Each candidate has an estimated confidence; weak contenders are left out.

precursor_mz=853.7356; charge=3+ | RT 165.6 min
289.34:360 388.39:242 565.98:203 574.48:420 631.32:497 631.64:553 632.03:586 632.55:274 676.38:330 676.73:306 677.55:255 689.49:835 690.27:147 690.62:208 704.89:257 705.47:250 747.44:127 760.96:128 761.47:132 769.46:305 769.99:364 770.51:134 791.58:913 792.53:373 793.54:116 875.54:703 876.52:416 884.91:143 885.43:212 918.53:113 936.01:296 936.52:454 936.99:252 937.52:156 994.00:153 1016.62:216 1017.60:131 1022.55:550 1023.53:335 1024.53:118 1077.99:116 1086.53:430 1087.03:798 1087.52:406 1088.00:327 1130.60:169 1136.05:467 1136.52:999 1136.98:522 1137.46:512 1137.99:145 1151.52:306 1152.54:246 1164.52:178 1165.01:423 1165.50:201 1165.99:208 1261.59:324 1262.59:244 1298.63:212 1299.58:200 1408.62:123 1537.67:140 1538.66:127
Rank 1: [+229.1629]-EFGIDPQNMFEFWDWVGGR
Estimated confidence: firm
Mods: a TMT 6/10/11-plex tag on the N-terminus; Calculated monoisotopic mass: 2558.1892 Da; Precursor error: -1.6 ppm; Bonds covered: 13 of 18; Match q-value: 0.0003; Observed mass: 2558.185 Da; Residues whose order the peaks leave open: E1-I4, P6-Q7, G18-R19
Fragment assignments:
- b16++, 1136.52
- b5, 791.58
- y6, 689.49
- y7, 875.54
- b9++, 631.64
- y8, 1022.55
- b15++, 1086.53
- b17++, 1165.01
- y5, 574.48
- y7 M+1, 876.52
- b5 M+1, 792.53
- y3, 289.34
- y8 M+1, 1023.53
- b4, 676.38
- b9, 1261.59
- y9, 1151.52
- b11++, 769.46
- b13++, 936.01
- b10++, 704.89
- y9 M+1, 1152.54
- b9 M+1, 1262.59
- y4, 388.39
- b7, 1016.62
- y10, 1298.63
- b8++, 565.98
- y10 M+1, 1299.58
- b8, 1130.60
- y14++, 884.91
- b7 M+1, 1017.60

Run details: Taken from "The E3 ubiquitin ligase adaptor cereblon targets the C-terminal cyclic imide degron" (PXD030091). The study's record names Homo sapiens and Bos taurus. The study maps C-terminal cyclic imide post-translational modifications in proteins and tests whether the E3 ligase adaptor cereblon recognises them as degrons. Proteomes of tissues (red blood cells, bovine lens) and human cell lines were profiled by TMT-labelled quantitative proteomics to see how cereblon regulates these modifications globally. Conditions of this sample: material: eye lens; extract: tryptic peptides, high-pH reversed-phase fraction; fraction: 4. The protease here was trypsin. Spectra were recorded on Orbitrap Fusion Lumos using CID fragmentation. Fragment masses are of low resolution, good to about 0.5 m/z.